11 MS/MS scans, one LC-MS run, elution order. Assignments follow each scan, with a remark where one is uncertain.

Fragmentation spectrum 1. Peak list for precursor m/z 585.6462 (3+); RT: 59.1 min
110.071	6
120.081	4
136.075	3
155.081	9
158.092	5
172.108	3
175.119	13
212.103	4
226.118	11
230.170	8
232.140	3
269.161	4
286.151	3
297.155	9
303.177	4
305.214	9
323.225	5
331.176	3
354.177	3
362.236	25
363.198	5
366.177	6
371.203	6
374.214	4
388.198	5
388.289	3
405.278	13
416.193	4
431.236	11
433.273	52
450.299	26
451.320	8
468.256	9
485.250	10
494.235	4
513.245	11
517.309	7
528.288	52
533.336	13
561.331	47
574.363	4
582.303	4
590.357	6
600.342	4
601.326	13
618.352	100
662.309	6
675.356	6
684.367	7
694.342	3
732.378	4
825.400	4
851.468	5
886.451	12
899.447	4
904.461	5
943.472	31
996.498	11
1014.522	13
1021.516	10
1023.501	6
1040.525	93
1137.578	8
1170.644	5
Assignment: (+304.21)-GAQGPPGAT(-18.01)GFPGAAGR - 70%
Interpreted peaks:
- imm(F), 120.081
- internal GP, 155.081
- y1-NH3, 158.092
- y1, 175.119
- internal GAT(-18.01), 212.103
- internal PGA, 226.118
- y2, 232.140
- y3-NH3, 286.151
- internal PGAA, 297.155
- y3, 303.177
- whole tag, 305.214
- internal AQGP, 354.177
- b1, 362.236
- internal PGAT(-18.01)G, 366.177
- y4, 374.214
- a2, 405.278
- y5, 431.236
- b2, 433.273
- internal PGAT(-18.01)GF, 513.245
- y6, 528.288
- a3, 533.336
- b3, 561.331
- a4, 590.357
- b4-H2O, 600.342
- b4-NH3, 601.326
- b4, 618.352
- y7, 675.356
- y8, 732.378
- b7-H2O, 851.468
- y10, 886.451
- y11, 943.472
- y12-NH3, 1023.501
- y12, 1040.525
- y13, 1137.578

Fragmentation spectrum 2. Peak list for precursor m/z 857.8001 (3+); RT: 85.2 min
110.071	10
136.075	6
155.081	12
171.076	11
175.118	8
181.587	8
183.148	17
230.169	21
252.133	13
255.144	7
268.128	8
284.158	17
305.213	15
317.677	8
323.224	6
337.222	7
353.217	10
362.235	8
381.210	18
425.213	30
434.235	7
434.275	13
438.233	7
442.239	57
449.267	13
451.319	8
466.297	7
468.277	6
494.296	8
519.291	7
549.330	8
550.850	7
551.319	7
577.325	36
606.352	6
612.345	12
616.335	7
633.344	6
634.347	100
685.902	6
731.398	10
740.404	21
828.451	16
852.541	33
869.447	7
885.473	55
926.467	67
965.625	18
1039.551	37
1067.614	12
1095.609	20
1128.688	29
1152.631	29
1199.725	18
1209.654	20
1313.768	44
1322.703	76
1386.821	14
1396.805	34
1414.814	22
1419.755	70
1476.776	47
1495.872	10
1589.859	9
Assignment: (+304.21)-GSQGPPGPIGPP(+15.99)GLIGEQGIP(+15.99)GPR - 75%
Interpreted peaks:
- internal GP, 155.081
- internal P(+15.99)G, 171.076
- y1, 175.118
- internal GPP, 252.133
- y2-NH3, 255.144
- internal GPP(+15.99), 268.128
- internal P(+15.99)GL, 284.158
- whole tag, 305.213
- b1, 362.235
- internal IGPP(+15.99), 381.210
- y4-NH3, 425.213
- y4, 442.239
- b2, 449.267
- internal PP(+15.99)GLI, 494.296
- internal PPGPIG, 519.291
- a3, 549.330
- internal PP(+15.99)GLIG, 551.319
- b3, 577.325
- a4, 606.352
- y6, 612.345
- b4-H2O, 616.335
- b4, 634.347
- b5, 731.398
- y7, 740.404
- b6, 828.451
- y8, 869.447
- b7, 885.473
- y9, 926.467
- y10, 1039.551
- a9, 1067.614
- b9, 1095.609
- b10, 1152.631
- y12, 1209.654
- y13, 1322.703
- b13, 1419.755
- y15, 1476.776
- y16, 1589.859

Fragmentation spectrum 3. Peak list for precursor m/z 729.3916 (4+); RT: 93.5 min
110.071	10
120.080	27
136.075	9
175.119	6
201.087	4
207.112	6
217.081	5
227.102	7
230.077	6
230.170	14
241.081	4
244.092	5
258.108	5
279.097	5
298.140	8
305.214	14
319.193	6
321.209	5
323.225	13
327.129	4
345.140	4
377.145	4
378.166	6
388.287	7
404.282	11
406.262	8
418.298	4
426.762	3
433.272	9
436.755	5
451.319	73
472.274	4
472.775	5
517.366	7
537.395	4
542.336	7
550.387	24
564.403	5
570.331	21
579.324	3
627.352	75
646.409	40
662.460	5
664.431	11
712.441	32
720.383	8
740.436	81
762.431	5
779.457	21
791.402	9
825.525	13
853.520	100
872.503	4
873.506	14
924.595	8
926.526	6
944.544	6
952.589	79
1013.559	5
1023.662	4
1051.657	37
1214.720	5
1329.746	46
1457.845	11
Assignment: (+304.21)-GAHGIIVVYDVTDQESFN(+0.98)NVK(+304.21) - 90% / (+304.21)-GAHGIIVVYDVTDQESFNN(+0.98)VK(+304.21) - 5%
The peaks do not settle the modification site.
Formula: C118[13C]14H206N28[15N]4O41
Matched intensity: 76%
Protein: Ras-related protein Rab-1A (Rab1a, P62821)
Interpreted peaks (first sequence):
- imm(H), 110.071
- imm(F), 120.080
- imm(Y), 136.075
- internal TD, 217.081
- internal N(+0.98)N, 230.077
- internal DQ, 244.092
- internal QE, 258.108
- internal YD, 279.097
- whole tag, 305.214
- internal TDQ-H2O, 327.129
- internal TDQ, 345.140
- internal FN(+0.98)N, 377.145
- internal VYD, 378.166
- b2, 433.272
- y1, 451.319
- a3, 542.336
- y2, 550.387
- b3, 570.331
- b4, 627.352
- y3, 664.431
- a5, 712.441
- b5, 740.436
- y4-NH3, 762.431
- y4, 779.457
- a6, 825.525
- b6, 853.520
- a7, 924.595
- y5, 926.526
- b7, 952.589
- y6, 1013.559
- a8, 1023.662
- b8, 1051.657
- b9, 1214.720
- b10, 1329.746

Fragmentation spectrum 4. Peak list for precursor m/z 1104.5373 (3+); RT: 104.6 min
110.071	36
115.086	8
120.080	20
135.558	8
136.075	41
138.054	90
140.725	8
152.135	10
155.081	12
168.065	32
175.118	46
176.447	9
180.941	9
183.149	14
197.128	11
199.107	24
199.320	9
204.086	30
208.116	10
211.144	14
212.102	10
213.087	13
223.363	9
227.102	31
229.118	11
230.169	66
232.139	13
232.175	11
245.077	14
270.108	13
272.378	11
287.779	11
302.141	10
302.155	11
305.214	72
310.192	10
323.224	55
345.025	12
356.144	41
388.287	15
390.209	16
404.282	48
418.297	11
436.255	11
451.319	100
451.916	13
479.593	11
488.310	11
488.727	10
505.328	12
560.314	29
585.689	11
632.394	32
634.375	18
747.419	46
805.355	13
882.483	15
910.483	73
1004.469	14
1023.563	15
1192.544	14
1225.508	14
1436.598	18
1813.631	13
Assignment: (+304.21)-VLDN(+0.98)YLTSPLPEEVDETSAEDEGISQR - 90%
Formula: C135[13C]7H224N32[15N]2O56
Matched intensity: 36%
Protein: Chloride intracellular channel protein 1 (Clic1, Q9Z1Q5)
Interpreted peaks:
- imm(Y), 136.075
- y1, 175.118
- whole tag, 305.214
- internal PEE, 356.144
- y3, 390.209
- b1, 404.282
- y5, 560.314
- b3, 632.394
- b4, 747.419
- a5, 882.483
- b5, 910.483
- y9, 1004.469
- b6, 1023.563
- y11, 1192.544
- y13, 1436.598

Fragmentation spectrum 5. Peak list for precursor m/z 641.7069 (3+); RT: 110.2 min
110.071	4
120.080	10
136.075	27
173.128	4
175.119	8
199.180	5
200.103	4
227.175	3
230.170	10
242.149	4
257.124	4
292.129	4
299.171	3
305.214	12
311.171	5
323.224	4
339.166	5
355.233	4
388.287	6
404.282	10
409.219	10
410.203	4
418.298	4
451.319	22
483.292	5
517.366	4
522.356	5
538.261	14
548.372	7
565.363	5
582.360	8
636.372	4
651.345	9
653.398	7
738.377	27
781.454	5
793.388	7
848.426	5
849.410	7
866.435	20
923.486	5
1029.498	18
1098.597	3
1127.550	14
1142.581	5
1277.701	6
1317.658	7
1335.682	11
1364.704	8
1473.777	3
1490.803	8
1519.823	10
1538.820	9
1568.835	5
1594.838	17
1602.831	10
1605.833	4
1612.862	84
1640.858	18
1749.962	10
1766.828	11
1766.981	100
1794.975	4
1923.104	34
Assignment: (+304.21)-VLETTVEIFNK(+304.21), carrying a sodium ion in place of a proton (+21.982 Da) at an undetermined site - 40%
Interpreted peaks:
- imm(F), 120.080
- whole tag, 305.214
- b1, 404.282
- y1, 451.319
- b2, 517.366
- y2, 565.363
- b7, 1098.597
- y8, 1277.701
- y10, 1519.823
- parent, 1923.104

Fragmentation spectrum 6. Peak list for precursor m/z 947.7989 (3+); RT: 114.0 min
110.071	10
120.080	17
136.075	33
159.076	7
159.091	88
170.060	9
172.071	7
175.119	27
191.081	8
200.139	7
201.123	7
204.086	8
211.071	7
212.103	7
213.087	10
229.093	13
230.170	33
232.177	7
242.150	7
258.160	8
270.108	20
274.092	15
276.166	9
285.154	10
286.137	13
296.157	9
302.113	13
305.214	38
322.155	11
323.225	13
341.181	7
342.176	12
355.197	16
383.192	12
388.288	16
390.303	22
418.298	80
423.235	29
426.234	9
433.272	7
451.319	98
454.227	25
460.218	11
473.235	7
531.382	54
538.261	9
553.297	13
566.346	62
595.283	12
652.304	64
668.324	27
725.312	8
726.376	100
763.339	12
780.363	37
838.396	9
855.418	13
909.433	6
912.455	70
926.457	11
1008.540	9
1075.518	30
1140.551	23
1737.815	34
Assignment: TGLSNPDGLAVDWVGGNLYWC(+57.02)DK(+304.21) - 90%
Formula: C121[13C]7H190N30[15N]2O39S
Matched intensity: 55%
Protein: Prolow-density lipoprotein receptor-related protein 1 (Lrp1, Q91ZX7)
Interpreted peaks:
- imm(Y), 136.075
- b2, 159.076
- imm(W), 159.091
- internal GN, 172.071
- internal LS, 201.123
- internal NP, 212.103
- internal PD, 213.087
- internal GGN, 229.093
- internal GLA, 242.150
- internal PDG, 270.108
- internal GNL, 285.154
- internal DGL, 286.137
- internal DW, 302.113
- whole tag, 305.214
- b4-H2O, 341.181
- internal GGNL, 342.176
- internal PDGL, 383.192
- y1, 451.319
- internal PDGLA, 454.227
- b5, 473.235
- y5++, 538.261
- internal PDGLAV, 553.297
- y2, 566.346
- b8-NH3, 725.312
- y3, 726.376
- b9-NH3, 838.396
- b9, 855.418
- b10-NH3, 909.433
- y4, 912.455
- b10, 926.457
- y5, 1075.518
- b12, 1140.551

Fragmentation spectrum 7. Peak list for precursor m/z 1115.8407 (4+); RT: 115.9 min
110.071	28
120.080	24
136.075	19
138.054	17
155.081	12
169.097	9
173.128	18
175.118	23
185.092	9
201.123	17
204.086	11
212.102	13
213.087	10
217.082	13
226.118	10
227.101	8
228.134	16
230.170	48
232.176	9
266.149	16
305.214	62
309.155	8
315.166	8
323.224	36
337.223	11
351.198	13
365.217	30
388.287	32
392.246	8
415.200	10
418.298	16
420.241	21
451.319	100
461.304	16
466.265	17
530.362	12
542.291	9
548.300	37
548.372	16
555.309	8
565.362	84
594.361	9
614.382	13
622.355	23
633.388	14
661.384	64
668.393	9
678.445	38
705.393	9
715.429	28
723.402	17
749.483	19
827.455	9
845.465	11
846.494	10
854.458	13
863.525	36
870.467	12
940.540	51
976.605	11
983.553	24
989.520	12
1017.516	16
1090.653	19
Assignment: (+304.21)-DQIPSP(+15.99)GLMVFPK(+304.21)PQTALEYTFSMSEPQTYK(+304.21) picked at isotope +1 - 50% / (+304.21)-DQIPSPGLM(+15.99)VFPK(+304.21)PQTALEYTFSMSEPQTYK(+304.21) picked at isotope +1 - 20% / (+304.21)-DQIPSPGLMVFPK(+304.21)PQTALEYTFSM(+15.99)SEPQTYK(+304.21) picked at isotope +1 - 10%
The peaks do not settle the modification site.
Protein: Sodium/potassium-transporting ATPase subunit beta-3 (Atp1b3, P97370)
Interpreted peaks (first sequence):
- imm(F), 120.080
- imm(Y), 136.075
- whole tag, 305.214
- a1, 392.246
- internal P(+15.99)GLM, 415.200
- b1, 420.241
- y1, 451.319
- b2, 548.300
- y2, 614.382
- a3, 633.388
- b3, 661.384
- y3, 715.429
- b5-H2O, 827.455
- b5, 845.465
- y5, 940.540

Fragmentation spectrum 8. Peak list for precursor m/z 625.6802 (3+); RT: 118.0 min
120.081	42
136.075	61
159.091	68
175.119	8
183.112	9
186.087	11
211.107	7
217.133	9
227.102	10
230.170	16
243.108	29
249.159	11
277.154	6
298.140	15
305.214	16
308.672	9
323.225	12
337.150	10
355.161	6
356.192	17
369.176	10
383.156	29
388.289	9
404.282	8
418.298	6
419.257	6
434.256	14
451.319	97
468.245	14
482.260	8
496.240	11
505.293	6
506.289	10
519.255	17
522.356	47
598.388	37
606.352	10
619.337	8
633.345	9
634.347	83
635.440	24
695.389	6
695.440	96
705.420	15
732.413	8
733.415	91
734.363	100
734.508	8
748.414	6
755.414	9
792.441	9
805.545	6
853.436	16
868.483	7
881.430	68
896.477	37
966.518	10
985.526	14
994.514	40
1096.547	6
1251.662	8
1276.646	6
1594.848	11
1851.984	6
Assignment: (+304.21)-EANN(+0.98)FLWPFK(+304.21) - 95%
Formula: C78[13C]14H133N15[15N]4O22
Matched intensity: 44%
Protein: Large ribosomal subunit protein uL30 (Rpl7, P14148)
Interpreted peaks:
- imm(F), 120.081
- imm(W), 159.091
- internal AN, 186.087
- whole tag, 305.214
- b1, 434.256
- y1, 451.319
- b2, 505.293
- y2, 598.388
- b3, 619.337
- y3, 695.440
- b4, 734.363
- a5, 853.436
- b5, 881.430
- a6, 966.518
- b6, 994.514

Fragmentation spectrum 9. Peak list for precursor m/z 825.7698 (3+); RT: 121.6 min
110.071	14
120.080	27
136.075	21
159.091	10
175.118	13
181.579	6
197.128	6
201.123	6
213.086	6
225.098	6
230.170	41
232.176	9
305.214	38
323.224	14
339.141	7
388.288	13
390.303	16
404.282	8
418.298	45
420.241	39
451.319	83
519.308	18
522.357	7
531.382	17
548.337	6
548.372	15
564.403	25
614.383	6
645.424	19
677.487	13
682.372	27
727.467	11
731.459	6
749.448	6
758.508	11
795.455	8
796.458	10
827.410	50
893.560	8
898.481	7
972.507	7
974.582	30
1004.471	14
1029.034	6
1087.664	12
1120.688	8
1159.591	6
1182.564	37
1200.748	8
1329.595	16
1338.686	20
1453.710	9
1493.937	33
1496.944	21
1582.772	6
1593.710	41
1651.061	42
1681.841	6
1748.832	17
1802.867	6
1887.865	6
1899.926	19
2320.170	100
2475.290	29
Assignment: (+304.21)-DVYIVQDLMETDLYK(+304.21) and a sodium ion in place of a proton (+21.982 Da), position not fixed by the fragments - 90%
Interpreted peaks:
- imm(Y), 136.075
- whole tag, 305.214
- b1, 420.241
- y1, 451.319
- b2, 519.308
- y2, 614.383
- b3, 682.372
- y3, 727.467
- b4, 795.455
- y8, 1338.686
- y9, 1453.710
- b12, 1748.832
- parent, 2475.290

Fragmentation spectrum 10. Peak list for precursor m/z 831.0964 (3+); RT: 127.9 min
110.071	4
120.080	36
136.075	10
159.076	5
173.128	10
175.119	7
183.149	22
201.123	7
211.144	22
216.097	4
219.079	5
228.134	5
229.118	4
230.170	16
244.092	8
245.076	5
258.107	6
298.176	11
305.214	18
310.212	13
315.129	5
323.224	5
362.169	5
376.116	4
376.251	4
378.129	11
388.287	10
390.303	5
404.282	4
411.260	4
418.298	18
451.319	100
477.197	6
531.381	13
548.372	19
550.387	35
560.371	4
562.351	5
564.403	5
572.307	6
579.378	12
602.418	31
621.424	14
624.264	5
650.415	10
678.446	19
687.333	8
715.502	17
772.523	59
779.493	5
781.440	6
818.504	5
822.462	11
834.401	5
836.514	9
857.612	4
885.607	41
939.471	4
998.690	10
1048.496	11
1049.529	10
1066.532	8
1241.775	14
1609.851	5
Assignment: SLPIVFDDFVDMEFGTGAVK(+304.21) - 90%
Formula: C109[13C]7H176N22[15N]2O34S
Matched intensity: 42%
Protein: Valine--tRNA ligase (Vars1, Q9Z1Q9)
Interpreted peaks:
- imm(F), 120.080
- a2, 173.128
- b2, 201.123
- internal GTG, 216.097
- internal GAV, 228.134
- b3, 298.176
- whole tag, 305.214
- internal PIV, 310.212
- internal VFD, 362.169
- internal DME, 376.116
- internal FDD, 378.129
- b4, 411.260
- y1, 451.319
- internal VFDD, 477.197
- y2, 550.387
- internal PIVFD, 572.307
- y3, 621.424
- y4, 678.446
- internal PIVFDD, 687.333
- y5, 779.493
- y6-H2O, 818.504
- y6, 836.514

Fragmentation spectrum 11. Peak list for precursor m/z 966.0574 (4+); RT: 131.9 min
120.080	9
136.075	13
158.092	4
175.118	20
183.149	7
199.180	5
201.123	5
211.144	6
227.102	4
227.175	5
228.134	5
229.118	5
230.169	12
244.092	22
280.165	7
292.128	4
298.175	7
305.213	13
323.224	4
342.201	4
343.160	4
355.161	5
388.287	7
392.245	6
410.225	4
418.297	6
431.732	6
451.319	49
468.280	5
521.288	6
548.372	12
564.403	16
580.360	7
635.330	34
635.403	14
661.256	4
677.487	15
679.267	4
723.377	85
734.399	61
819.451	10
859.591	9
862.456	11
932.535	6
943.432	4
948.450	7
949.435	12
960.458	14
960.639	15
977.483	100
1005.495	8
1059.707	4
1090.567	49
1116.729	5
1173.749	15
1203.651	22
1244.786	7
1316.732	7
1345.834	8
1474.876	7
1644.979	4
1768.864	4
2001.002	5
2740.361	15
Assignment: (+304.21)-SENVQDLLLLDVTPLSLGIETAGGVM(+15.99)TPLIK(+304.21) - 65% / (+304.21)-SENVQDLLLLDVTPLSLGIETAGGVMTP(+15.99)LIK(+304.21) - 10% / (+304.21)-SENVQDLLLLDVTP(+15.99)LSLGIETAGGVMTPLIK(+304.21) - 10%
The peaks do not settle the modification site.
Interpreted peaks (first sequence):
- internal PL-CO, 183.149
- internal LL-CO, 199.180
- internal VT, 201.123
- internal PL, 211.144
- internal LL, 227.175
- internal VQ, 228.134
- internal DL, 229.118
- internal EN, 244.092
- internal VTP-H2O, 280.165
- internal VTP, 298.175
- whole tag, 305.213
- internal DLL, 342.201
- internal ENV, 343.160
- b1, 392.245
- y1, 451.319
- internal PLSLG, 468.280
- b2, 521.288
- y2, 564.403
- b3, 635.330
- y3, 677.487
- b4, 734.399
- b5, 862.456
- b6-NH3, 960.458
- b6, 977.483
- b7, 1090.567
- b8, 1203.651
- b9, 1316.732

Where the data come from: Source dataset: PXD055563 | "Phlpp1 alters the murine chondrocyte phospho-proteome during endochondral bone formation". The origin of the sample is Mus musculus. The sample: material: chondrocytes; extract: total protein (unenriched); fraction: 01. Enzyme used for proteolysis: trypsin. Spectrometer: Orbitrap Fusion Lumos.